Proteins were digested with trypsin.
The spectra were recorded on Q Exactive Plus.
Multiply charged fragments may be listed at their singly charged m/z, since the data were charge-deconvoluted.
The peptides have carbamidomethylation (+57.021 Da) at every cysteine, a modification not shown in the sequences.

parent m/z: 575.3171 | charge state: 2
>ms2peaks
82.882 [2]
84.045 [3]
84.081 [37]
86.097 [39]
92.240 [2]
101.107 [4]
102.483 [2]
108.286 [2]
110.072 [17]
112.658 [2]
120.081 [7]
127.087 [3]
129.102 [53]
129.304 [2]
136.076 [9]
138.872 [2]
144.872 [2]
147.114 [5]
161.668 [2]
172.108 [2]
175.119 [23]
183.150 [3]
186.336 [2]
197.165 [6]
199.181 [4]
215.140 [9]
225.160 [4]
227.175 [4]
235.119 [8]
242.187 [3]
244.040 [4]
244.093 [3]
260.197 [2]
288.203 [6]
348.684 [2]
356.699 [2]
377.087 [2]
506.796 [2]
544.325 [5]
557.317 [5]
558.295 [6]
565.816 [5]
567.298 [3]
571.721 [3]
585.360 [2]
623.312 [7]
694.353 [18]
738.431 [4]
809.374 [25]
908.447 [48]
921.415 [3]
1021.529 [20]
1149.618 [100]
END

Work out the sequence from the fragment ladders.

The 2+ precursor ion, m/z 575.3171, has neutral mass 1148.620 Da.

y series | from C-terminus | start H2O + H+ (19.018):
y1 175.119: +156.101 = R
y? 623.312: +448.193 = residues not identified by this step
y? 694.353: +71.041 = A
y? 809.374: +115.021 = D
y? 908.447: +99.073 = V
y? 1021.529: +113.082 = L/I
Taking the last y ion from MH+ leaves 128.10 = K

Sequence with mass gaps: KLVDA[448.193]R. L = Leu or Ile.

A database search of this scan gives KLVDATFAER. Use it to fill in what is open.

- TFAE: calculated 448.196, observed 448.193
Calculated mass 1148.619 Da; observed 1148.620 Da.

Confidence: confident, 99%
Explained peaks: parent+ at 1149.618, y8+ at 908.447, immonium L/I at 86.097, immonium K-NH3 at 84.081, y7+ at 809.374, y1+ at 175.119, y9+ at 1021.529, y6+ at 694.353, immonium F at 120.081, y5+ at 623.312, b2-NH3+ at 225.160, a1+ at 101.107, b2+ at 242.187, immonium E-H2O at 84.045